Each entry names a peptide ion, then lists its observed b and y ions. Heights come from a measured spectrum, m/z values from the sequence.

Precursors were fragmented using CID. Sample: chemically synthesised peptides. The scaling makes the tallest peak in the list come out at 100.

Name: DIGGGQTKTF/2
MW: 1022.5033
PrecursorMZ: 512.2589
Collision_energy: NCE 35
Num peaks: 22
166.086 21 y1+
229.118 23 b2+
267.134 38 y2+
286.140 5 b3+
341.182 2 y6++
343.161 4 b4+
369.693 2 y7++
379.196 4 b8++
395.229 10 y3+
398.203 24 y8++
400.183 7 b5+
429.719 19 b9++
454.745 16 y9++
496.277 18 y4+
528.241 6 b6+
624.335 7 y5+
629.289 31 b7+
681.357 8 y6+
738.378 11 y7+
757.384 61 b8+
795.400 100 y8+
858.432 71 b9+

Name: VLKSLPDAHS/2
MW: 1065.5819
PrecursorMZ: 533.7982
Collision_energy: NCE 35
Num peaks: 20
213.160 7 b2+
243.109 4 y2+
263.616 3 y5++
314.146 21 y3+
320.158 1 y6++
341.255 8 b3+
377.229 3 b7++
412.747 3 b8++
428.287 71 b4+
429.173 19 y4+
481.277 85 b9++
484.264 16 y9++
526.226 100 y5+
541.371 14 b5+
639.310 12 y6+
726.342 45 y7+
753.451 29 b7+
824.488 8 b8+
854.437 19 y8+
961.547 3 b9+

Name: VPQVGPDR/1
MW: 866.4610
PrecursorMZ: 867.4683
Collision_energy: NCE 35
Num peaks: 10
325.187 24 b3+
387.199 8 y3+
424.255 17 b4+
444.220 11 y4+
481.277 16 b5+
543.289 40 y5+
578.330 3 b6+
671.347 47 y6+
693.357 100 b7+
768.400 20 y7+

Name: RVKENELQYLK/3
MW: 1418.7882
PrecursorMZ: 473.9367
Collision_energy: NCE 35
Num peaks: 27
147.113 29 y1+
256.177 69 b2+
257.161 15 b4++
260.197 23 y2+
314.182 15 b5++
332.705 4 y5++
378.704 21 b6++
384.272 40 b3+
423.260 56 y3+
435.246 42 b7++
454.248 23 y7++
499.275 54 b8++
513.314 25 b4+
518.769 6 y8++
551.319 94 y4+
580.807 81 b9++
582.817 4 y9++
627.357 15 b5+
632.351 8 y10++
637.349 90 b10++
664.403 100 y5+
756.400 12 b6+
793.445 25 y6+
869.484 10 b7+
907.488 8 y7+
997.543 6 b8+
1036.531 4 y8+

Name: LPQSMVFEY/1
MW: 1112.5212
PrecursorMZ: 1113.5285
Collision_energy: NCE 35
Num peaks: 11
339.203 3 b3+
426.235 13 b4+
458.192 2 y3+
557.261 21 y4+
656.344 74 b6+
688.301 3 y5+
775.333 18 y6+
803.412 38 b7+
903.392 6 y7+
932.455 100 b8+
1000.444 18 y8+

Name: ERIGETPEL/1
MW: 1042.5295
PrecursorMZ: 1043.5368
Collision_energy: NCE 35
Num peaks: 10
358.197 8 y3+
399.235 1 b3+
456.257 10 b4+
459.245 5 y4+
585.299 39 b5+
686.347 13 b6+
758.393 6 y7+
783.400 4 b7+
912.442 76 b8+
914.494 100 y8+

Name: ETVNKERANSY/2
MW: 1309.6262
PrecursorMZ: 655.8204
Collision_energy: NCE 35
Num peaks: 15
269.113 15 y2+
434.220 8 y7++
491.241 46 y8++
521.767 38 b9++
540.775 62 y9++
565.283 38 b10++
591.299 85 y10++
610.294 62 y5+
701.346 8 b6+
739.337 100 y6+
857.448 15 b7+
867.432 46 y7+
928.485 15 b8+
981.475 54 y8+
1080.543 8 y9+